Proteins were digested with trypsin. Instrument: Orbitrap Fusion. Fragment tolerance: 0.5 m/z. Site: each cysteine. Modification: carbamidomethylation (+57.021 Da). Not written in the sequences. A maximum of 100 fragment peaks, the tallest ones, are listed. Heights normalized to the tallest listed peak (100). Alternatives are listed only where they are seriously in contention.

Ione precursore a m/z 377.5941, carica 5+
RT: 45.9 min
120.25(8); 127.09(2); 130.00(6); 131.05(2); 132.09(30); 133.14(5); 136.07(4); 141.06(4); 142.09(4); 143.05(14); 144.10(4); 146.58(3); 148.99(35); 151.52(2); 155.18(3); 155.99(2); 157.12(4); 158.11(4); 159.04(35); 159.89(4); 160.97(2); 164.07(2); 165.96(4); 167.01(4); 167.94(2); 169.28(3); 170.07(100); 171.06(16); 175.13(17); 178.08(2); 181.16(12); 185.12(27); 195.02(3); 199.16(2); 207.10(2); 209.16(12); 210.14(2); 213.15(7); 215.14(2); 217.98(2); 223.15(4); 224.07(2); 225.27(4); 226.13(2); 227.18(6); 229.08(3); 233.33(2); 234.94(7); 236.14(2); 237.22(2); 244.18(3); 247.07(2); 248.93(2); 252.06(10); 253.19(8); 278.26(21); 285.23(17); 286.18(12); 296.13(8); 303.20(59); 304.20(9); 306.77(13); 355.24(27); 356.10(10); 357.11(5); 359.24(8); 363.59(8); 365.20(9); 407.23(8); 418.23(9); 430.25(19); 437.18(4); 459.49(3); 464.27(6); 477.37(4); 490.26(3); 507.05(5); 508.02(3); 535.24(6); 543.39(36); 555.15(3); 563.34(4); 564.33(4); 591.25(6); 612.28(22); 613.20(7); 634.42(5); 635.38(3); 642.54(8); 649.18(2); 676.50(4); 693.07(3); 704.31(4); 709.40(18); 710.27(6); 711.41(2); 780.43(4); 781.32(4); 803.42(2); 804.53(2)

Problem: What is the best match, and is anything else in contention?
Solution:
  WGLNHLVFHAPGHDQR, probability 0.99

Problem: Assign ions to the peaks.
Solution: 159.04 = W immonium | 175.13 = y1 | 244.18 = b2 | 278.26 = y4^2 | 285.23 = y2-H2O | 303.20 = y2 | 306.77 = y5^2 or y8^3 | 355.24 = y6^2 | 418.23 = y3 | 591.25 = b5-NH3 | 612.28 = y5 | 613.20 = y5 isotope | 709.40 = y6 | 710.27 = y6 isotope | 780.43 = y7 | 803.42 = b7-NH3

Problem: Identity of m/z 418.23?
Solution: m/z 418.23 = y3; the last 3 residues (DQR), charge 1+.